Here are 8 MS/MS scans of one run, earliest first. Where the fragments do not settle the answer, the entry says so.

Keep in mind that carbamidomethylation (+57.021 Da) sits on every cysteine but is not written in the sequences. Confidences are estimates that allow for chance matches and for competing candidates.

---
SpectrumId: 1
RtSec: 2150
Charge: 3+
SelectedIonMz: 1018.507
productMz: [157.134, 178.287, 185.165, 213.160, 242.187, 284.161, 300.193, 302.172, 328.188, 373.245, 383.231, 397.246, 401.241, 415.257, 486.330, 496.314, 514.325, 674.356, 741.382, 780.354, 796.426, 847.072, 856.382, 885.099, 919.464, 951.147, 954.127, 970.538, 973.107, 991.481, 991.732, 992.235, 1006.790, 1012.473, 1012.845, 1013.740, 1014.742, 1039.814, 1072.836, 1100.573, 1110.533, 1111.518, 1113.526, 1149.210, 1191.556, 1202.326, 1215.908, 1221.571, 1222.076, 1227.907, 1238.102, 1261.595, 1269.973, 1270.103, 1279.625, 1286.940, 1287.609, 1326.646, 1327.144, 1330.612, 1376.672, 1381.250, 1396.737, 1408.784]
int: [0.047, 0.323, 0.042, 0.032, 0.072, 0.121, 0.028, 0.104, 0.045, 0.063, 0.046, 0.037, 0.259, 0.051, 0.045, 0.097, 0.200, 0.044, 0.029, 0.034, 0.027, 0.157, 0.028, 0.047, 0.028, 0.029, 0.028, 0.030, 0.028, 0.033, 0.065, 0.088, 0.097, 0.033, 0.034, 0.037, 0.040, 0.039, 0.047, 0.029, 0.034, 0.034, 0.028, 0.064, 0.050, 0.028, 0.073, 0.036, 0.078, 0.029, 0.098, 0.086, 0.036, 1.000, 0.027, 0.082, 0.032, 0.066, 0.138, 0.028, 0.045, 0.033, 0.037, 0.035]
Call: TTVVIPPQNDIDLHANDM[Oxidation]NFVAIAENGK with an M+1 precursor
Estimated confidence: tentative
Other contenders: TTVVIPPQNDIDLHANDM[Oxidation]NFVAIAEN[Deamidated]GK - speculative
Annotation, taking the likeliest candidate:
185.165	VI-CO internal
213.160	VI internal
284.161	b3-H2O
300.193	TVV internal
302.172	b3
373.245	a4
383.231	b4-H2O
401.241	b4
486.330	a5
496.314	b5-H2O
514.325	b5
1221.571	y22²⁺
1222.076	y22²⁺+i
1238.102	y23-CH4SO²⁺
1261.595	y23-NH3²⁺
1270.103	y23²⁺
1326.646	y24²⁺
1327.144	y24²⁺+i

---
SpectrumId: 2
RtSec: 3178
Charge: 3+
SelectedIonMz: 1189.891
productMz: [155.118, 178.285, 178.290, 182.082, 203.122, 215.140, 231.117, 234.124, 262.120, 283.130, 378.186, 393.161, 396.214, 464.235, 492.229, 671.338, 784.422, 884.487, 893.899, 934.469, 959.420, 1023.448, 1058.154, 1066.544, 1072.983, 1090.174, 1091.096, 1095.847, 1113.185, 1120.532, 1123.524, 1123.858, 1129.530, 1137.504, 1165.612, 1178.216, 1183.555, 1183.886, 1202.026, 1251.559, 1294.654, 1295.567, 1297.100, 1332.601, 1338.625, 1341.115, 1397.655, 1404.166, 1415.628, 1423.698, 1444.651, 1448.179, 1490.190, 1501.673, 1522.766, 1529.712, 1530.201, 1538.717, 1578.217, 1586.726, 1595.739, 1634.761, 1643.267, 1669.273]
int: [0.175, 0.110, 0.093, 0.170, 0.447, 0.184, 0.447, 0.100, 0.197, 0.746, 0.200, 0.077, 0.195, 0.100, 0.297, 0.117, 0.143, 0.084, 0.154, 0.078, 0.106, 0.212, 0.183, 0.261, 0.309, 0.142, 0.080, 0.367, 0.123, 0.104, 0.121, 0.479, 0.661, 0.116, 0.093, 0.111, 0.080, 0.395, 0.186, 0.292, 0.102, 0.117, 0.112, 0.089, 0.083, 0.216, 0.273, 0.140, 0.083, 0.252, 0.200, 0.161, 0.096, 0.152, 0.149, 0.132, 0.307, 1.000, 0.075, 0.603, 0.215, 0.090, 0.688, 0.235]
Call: VMFNPGDTITSHDGWQMQVEEVKEENGLLTY
Estimated confidence: firm
Molecular formula: C156H235N39O53S2
Matched intensity: 71%
Backbone bonds with an ion: 19 of 30
Cleavage: one end was not made by the enzyme
Annotation:
182.082	y1
203.122	a2
215.140	TI internal
231.117	b2
234.124	FN-CO internal
262.120	FN internal
283.130	y2
378.186	b3
393.161	MFN internal
396.214	y3
464.235	a4
492.229	b4
893.899	b16²⁺
959.420	b17²⁺
1023.448	b18²⁺
1066.544	y9
1072.983	b19²⁺
1113.185	y29³⁺
1137.504	b20²⁺
1165.612	y10
1183.886	precursor-H2O³⁺
1202.026	b21²⁺
1251.559	b22²⁺
1294.654	y11
1297.100	y22²⁺
1404.166	y24²⁺
1415.628	b13
1423.698	y12
1444.651	b25²⁺
1490.190	y26²⁺
1501.673	b26²⁺
1522.766	y13
1529.712	y27-H2O²⁺
1530.201	y27-H2O²⁺+i
1538.717	y27²⁺
1578.217	b28-NH3²⁺
1586.726	b28²⁺
1595.739	y28²⁺
1634.761	b29-NH3²⁺
1643.267	b29²⁺
1669.273	y29²⁺

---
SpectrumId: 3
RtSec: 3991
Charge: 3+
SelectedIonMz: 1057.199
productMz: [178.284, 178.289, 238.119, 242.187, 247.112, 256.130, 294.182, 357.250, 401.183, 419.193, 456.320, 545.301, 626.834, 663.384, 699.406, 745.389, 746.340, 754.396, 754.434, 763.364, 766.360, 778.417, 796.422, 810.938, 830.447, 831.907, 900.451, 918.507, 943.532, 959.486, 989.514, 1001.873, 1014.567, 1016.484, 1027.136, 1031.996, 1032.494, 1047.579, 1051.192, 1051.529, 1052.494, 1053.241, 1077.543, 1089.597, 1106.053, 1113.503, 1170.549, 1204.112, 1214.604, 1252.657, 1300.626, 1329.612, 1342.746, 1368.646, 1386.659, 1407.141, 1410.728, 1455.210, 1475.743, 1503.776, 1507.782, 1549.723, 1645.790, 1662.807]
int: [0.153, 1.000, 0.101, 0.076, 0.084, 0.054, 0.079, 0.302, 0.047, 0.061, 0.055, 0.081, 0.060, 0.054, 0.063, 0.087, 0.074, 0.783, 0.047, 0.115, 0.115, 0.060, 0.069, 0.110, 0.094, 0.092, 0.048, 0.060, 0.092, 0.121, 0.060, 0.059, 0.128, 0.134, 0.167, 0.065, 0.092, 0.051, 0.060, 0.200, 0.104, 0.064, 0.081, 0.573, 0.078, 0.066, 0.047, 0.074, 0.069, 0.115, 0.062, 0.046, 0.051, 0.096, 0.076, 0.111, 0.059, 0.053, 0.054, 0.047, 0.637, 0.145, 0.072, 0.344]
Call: YGLE[Methyl]TANPVGPDGTYLPGTYPTLDGVNVFK
Estimated confidence: speculative
Annotation:
238.119	PGT-H2O internal
256.130	PGT internal
294.182	y2
419.193	PGTY internal
545.301	y10²⁺
626.834	y11²⁺
663.384	y6
745.389	y14-H2O²⁺
746.340	b7-NH3
754.396	y14²⁺
763.364	b7
778.417	y7
810.938	y15²⁺
959.486	b9
1051.192	precursor-H2O³⁺
1051.529	precursor-NH3³⁺
1077.543	y20²⁺
1089.597	y10
1106.053	y21²⁺
1204.112	y23²⁺
1252.657	y11
1368.646	b14-H2O
1386.659	b14
1410.728	y13
1503.776	y29²⁺
1507.782	y14
1549.723	b15
1645.790	b16-NH3
1662.807	b16

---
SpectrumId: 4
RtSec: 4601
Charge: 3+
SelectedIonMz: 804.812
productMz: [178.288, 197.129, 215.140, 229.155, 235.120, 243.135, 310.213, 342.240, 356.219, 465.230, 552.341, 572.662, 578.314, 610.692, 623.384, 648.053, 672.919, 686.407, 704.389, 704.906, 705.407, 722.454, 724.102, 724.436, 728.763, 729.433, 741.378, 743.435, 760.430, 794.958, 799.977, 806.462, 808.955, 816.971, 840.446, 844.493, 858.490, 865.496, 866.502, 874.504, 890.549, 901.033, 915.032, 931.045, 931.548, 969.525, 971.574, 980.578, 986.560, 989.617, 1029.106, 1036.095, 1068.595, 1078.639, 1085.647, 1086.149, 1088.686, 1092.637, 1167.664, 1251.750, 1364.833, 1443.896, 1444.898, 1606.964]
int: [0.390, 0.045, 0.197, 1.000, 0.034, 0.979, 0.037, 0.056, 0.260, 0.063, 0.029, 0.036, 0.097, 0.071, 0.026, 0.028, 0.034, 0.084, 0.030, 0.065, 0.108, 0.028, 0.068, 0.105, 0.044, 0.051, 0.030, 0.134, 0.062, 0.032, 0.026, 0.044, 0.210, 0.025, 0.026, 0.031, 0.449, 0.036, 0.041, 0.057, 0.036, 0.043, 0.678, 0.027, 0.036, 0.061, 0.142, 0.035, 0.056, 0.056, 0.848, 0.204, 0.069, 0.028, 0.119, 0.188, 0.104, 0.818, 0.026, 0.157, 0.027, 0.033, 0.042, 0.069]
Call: IEIPVLPLRDVVVYPHMVIPL
Estimated confidence: firm
Molecular formula: C116H190N26O27S
Matched intensity: 68%
Backbone bonds with an ion: 12 of 20
Cleavage: one end was not made by the enzyme
Annotation:
197.129	PV internal
215.140	a2
229.155	y2
235.120	PH internal
243.135	b2
310.213	IPV internal
342.240	y3
356.219	b3
465.230	PHMV internal
552.341	b5
578.314	PHMVI internal
623.384	b11²⁺
672.919	b12²⁺
686.407	y18³⁺
722.454	b13²⁺
724.102	y19³⁺
724.436	y19³⁺+i
760.430	y13-H2O²⁺
806.462	y7
816.971	y14-H2O²⁺
865.496	y15-H2O²⁺
874.504	y15²⁺
931.045	y16²⁺
931.548	y16²⁺+i
969.525	y8
971.574	y17-H2O²⁺
980.578	y17²⁺
986.560	b17²⁺
1029.106	y18²⁺
1036.095	b18²⁺
1068.595	y9
1085.647	y19²⁺
1086.149	y19²⁺+i
1092.637	b19²⁺
1167.664	y10
1443.896	b13
1444.898	b13+i
1606.964	b14

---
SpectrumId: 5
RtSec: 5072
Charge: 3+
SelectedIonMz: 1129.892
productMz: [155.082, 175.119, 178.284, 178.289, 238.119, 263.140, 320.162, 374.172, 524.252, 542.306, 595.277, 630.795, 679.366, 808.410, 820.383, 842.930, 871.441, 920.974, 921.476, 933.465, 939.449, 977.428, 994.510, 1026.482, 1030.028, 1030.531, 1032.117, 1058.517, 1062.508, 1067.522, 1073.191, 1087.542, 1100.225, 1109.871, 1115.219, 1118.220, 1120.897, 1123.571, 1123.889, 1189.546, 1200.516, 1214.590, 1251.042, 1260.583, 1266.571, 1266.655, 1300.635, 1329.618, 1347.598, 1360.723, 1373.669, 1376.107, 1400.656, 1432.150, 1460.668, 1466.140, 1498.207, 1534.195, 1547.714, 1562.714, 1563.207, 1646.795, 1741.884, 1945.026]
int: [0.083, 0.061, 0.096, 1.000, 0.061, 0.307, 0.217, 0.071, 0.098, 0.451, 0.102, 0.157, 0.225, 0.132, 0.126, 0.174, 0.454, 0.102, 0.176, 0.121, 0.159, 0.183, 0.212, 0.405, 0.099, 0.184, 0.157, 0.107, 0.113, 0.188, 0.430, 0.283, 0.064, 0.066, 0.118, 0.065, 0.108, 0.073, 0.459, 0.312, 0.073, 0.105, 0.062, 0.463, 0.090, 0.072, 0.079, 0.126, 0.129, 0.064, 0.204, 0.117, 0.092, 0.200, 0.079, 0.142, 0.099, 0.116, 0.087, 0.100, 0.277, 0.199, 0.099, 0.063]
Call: AVEGTPFE[Dehydrated]CLKDAFVGPTLIAYSMEHPGAAAR
Estimated confidence: speculative
Other contenders: AVEGT[Dehydrated]PFECLKDAFVGPTLIAYSMEHPGAAAR - speculative; AVE[Dehydrated]GTPFECLKDAFVGPTLIAYSMEHPGAAAR - speculative
Annotation, taking the likeliest candidate:
155.082	GP internal
175.119	y1
542.306	y6
595.277	y11²⁺
630.795	y12²⁺
679.366	y7
808.410	y8
842.930	y16²⁺
871.441	y17²⁺
920.974	y18²⁺
921.476	y18²⁺+i
939.449	y9
994.510	y19²⁺
1026.482	y10
1030.028	y20²⁺
1030.531	y20²⁺+i
1073.191	y30³⁺
1087.542	y21²⁺
1123.889	precursor-H2O³⁺
1189.546	y11
1214.590	b11
1260.583	y12
1329.618	b12
1373.669	y13
1400.656	b13
1547.714	b14
1646.795	b15
1741.884	y17

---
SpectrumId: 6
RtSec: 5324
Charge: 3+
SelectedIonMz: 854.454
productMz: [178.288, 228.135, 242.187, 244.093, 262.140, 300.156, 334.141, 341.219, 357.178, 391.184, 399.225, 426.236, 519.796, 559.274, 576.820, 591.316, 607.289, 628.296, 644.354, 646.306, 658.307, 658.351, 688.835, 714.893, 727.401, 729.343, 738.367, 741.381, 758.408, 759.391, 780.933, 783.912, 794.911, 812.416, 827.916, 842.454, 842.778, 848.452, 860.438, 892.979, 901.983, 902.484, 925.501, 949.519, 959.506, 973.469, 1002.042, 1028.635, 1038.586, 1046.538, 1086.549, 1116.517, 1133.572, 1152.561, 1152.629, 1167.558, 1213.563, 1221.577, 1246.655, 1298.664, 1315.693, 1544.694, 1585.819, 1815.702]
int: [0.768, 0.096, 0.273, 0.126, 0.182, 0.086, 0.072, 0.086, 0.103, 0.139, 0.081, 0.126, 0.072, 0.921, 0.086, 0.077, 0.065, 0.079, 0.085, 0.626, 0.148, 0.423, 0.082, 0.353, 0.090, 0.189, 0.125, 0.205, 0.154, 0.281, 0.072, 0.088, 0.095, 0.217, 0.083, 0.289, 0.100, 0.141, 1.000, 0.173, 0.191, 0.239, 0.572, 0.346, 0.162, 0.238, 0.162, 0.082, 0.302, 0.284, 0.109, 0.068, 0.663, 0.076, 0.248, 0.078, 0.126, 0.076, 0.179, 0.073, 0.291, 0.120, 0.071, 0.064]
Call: unidentified

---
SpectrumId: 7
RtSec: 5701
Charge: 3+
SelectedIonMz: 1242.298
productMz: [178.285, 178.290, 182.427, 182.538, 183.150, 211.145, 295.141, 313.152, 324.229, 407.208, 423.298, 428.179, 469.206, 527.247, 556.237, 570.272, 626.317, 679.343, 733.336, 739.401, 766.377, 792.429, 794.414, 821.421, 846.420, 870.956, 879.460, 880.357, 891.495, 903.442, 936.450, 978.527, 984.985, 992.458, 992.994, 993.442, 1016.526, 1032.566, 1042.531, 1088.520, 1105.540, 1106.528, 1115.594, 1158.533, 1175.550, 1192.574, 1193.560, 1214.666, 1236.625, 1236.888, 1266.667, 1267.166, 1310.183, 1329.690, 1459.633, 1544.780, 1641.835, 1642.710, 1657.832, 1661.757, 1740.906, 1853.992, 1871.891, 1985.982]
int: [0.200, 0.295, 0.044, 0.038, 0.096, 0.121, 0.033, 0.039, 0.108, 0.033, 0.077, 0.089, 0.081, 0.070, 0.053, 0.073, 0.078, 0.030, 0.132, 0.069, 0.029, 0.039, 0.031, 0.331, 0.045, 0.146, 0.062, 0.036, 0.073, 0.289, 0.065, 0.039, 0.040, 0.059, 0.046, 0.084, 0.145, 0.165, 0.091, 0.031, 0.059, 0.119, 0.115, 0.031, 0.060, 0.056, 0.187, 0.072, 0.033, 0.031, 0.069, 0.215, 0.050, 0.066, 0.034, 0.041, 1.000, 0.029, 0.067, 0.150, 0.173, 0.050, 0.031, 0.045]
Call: ALMM[Oxidation]STN[Deamidated]NILSPANGEPIIVPSQDVVLGLYYMTR
Estimated confidence: speculative
Other contenders: ALM[Oxidation]MSTNN[Deamidated]ILSPANGEPIIVPSQDVVLGLYYMTR - speculative; ALM[Oxidation]MSTN[Deamidated]NILSPANGEPIIVPSQDVVLGLYYMTR - speculative
Annotation, taking the likeliest candidate:
183.150	PI-CO internal
211.145	PI internal
295.141	PSQ-H2O internal
313.152	PSQ internal
324.229	PII internal
407.208	y3
423.298	PIIV internal
428.179	PSQD internal
469.206	PANGE internal
527.247	PSQDV internal
570.272	y4
626.317	PSQDVV internal
733.336	y5
821.421	y14²⁺
846.420	y6
870.956	y15²⁺
880.357	b8
903.442	y7
993.442	b9
1016.526	y8
1032.566	y18²⁺
1042.531	b10-CH4SO
1088.520	b10-H2O
1106.528	b10
1115.594	y9
1175.550	b11-H2O
1193.560	b11
1214.666	y10
1236.625	precursor-NH3³⁺
1266.667	y23²⁺
1310.183	y24²⁺
1329.690	y11
1544.780	y13
1641.835	y14
1661.757	b16
1740.906	y15
1853.992	y16
1871.891	b18

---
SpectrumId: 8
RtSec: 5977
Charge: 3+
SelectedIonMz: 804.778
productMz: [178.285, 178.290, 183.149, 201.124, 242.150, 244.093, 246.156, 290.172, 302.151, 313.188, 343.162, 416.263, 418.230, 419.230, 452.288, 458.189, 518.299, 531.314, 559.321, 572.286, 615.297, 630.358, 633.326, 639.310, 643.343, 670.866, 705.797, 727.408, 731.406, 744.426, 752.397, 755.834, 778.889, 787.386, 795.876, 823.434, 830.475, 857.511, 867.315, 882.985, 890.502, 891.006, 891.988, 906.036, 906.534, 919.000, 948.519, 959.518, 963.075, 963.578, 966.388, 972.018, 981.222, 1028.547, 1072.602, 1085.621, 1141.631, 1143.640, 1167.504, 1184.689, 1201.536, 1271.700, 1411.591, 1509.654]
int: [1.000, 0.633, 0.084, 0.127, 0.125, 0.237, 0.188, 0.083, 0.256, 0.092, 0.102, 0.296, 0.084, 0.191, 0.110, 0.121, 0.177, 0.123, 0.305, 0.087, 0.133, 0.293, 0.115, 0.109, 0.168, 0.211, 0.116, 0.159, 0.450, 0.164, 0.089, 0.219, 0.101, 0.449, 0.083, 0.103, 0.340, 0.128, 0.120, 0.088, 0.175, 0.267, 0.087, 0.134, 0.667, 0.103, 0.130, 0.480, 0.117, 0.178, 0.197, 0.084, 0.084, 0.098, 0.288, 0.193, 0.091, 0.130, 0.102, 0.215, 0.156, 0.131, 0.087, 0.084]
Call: ATFVVDPQGIIQAIEVTAE[Methyl]GIGR[Methyl]
Estimated confidence: good
Molecular formula: C108H178N28O34
Matched intensity: 35%
Backbone bonds with an ion: 14 of 22
Annotation:
246.156	y2
302.151	b3-H2O
313.188	IQA internal
416.263	y4
419.230	b4
518.299	b5
559.321	y5
630.358	y6
633.326	b6
731.406	y7
830.475	y8
890.502	y17²⁺
891.006	y17²⁺+i
959.518	y9
1028.547	b10
1072.602	y10
1141.631	b11
1143.640	y11
1271.700	y12

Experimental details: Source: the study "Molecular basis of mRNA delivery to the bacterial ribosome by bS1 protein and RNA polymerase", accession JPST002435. Sample from Escherichia coli. Conditions of this sample: fraction: peptide SEC fraction 6. Digested with trypsin. Acquired on Orbitrap Fusion Lumos with HCD.